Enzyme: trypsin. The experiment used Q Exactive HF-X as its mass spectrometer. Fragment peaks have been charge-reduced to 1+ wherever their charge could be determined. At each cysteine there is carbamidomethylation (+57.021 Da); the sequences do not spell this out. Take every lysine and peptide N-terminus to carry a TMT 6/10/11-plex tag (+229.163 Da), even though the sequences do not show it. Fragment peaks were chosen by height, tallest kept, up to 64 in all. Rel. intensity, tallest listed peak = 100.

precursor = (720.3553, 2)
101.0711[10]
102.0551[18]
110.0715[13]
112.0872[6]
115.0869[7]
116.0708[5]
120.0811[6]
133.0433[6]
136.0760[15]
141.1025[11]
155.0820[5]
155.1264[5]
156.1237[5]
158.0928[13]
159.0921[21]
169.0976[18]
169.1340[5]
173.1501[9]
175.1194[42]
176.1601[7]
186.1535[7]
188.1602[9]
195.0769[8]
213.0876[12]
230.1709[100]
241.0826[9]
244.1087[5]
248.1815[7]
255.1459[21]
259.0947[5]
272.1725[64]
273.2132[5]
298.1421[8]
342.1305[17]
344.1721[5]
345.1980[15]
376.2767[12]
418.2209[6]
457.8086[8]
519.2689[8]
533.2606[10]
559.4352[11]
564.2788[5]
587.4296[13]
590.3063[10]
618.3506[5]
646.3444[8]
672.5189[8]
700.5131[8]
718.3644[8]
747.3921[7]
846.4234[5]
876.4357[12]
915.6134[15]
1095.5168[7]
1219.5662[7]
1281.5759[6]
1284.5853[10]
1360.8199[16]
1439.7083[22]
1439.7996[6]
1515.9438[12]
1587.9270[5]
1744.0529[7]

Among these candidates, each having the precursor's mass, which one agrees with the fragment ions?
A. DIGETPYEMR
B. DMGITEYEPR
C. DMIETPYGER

Pick B, DMGITEYEPR. Matched b and y ions: 3 for A, 9 for B and 4 for C.

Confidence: 99%
Peak identities:
ion	m/z
tag ion	230.1709
y2	272.1725
y1	175.1194
prec	1439.7083
y2-NH3	255.1459
E immonium	102.0551
Y immonium	136.0760
b1	345.1980
y1-NH3	158.0928
b6	876.4357
b3	533.2606
b4	646.3444
y9	1095.5168
b5	747.3921
R-NH3 immonium	112.0872
y4	564.2788
a4	618.3506